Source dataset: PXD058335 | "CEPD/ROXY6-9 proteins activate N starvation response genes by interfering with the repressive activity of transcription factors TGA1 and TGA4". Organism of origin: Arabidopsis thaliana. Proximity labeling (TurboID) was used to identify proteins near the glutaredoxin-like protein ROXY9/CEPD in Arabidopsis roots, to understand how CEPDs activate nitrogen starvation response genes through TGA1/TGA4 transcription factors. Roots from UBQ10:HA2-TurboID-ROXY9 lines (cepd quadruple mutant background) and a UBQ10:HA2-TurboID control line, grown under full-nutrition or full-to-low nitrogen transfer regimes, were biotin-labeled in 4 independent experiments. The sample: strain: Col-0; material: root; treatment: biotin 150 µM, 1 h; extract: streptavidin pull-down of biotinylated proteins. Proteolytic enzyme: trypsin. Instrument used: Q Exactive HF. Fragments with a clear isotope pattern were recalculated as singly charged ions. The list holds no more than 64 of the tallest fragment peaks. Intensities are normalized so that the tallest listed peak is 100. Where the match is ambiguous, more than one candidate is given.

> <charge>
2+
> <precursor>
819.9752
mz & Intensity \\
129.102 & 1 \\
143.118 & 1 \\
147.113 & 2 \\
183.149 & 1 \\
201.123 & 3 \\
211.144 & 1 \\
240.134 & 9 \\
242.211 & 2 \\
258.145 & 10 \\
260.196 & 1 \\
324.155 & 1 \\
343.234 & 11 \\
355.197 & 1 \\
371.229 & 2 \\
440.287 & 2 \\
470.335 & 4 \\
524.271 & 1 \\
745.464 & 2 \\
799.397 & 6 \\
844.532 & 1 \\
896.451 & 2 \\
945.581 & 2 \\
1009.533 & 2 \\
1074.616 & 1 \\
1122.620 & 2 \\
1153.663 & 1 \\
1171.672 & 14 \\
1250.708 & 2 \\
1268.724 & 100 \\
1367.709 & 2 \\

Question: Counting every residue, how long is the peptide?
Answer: Residue count: 15.

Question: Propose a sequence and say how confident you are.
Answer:
* LSGLPPETVFQPLLK	0.99

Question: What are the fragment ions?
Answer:
y1	147.113
y2	260.196
y4	470.335
y6	745.464
y7	844.532
y8	945.581
y9	1074.616
y10	1171.672
y11	1268.724
b2	201.123
b3	258.145
b4	371.229
y1-18	129.102
y10-18	1153.663
y11-18	1250.708
b3-18	240.134
a4	343.234
int(LP-28)	183.149
int(LP)	211.144
int(PPE)	324.155
int(SGLP)	355.197
int(PPETV)	524.271

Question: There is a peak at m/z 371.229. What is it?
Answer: That peak, m/z 371.229, is b4: the first 4 residues (LSGL), charge 1+.

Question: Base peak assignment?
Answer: The annotation at m/z 1268.724 is y11, which stands for the last 11 residues (PPETVFQPLLK), charge 1+.